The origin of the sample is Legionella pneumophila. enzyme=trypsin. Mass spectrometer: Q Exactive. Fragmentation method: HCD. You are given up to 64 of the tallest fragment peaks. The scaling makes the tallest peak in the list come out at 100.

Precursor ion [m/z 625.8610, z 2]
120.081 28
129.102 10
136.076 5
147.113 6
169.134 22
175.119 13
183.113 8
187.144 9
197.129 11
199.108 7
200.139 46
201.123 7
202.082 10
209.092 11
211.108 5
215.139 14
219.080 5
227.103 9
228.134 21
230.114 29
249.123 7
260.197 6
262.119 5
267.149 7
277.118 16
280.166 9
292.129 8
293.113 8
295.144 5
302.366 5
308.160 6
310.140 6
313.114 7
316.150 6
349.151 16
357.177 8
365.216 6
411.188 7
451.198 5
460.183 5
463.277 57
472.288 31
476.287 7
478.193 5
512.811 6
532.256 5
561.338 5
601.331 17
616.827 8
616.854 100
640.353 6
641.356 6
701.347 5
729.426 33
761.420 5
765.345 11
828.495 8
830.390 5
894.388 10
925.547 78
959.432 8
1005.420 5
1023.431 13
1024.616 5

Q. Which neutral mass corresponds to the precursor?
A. It comes to 1249.707 Da, via (m/z − 1.00728) × 2.

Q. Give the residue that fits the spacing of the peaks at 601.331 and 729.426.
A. A difference of 128.095 is observed; it matches lysine (K), residue mass 128.095.

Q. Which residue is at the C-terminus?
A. The residue is arginine (R).

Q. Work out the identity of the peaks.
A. y1 = 175.119, y4 = 472.288, y5 = 601.331, y6 = 729.426, y6^2 = 365.216, y7 = 828.495, y8 = 925.547, y8^2 = 463.277, y9 = 1024.616, y9^2 = 512.811, y10^2 = 561.338, b2 = 227.103, b2-H2O = 209.092, b3-H2O = 308.160, b7-H2O = 761.420, a2 = 199.108, precursor-H2O^2 = 616.854, internal PV-CO = 169.134, internal LS-H2O = 183.113, internal PV = 197.129, internal LS = 201.123

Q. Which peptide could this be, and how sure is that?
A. EPVPVKEPLSR (confidence 0.99)

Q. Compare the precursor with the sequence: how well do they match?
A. theoretical_mz=625.8588; error=+3.5 ppm.

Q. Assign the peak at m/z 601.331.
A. The identity of the m/z 601.331 peak is y5: the last 5 residues (EPLSR), charge 1+.

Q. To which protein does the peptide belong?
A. Endolytic peptidoglycan transglycosylase RlpA (rlpA, A0AAN5PZV4), residues 67 to 77; number of other genes with the same peptide: 1.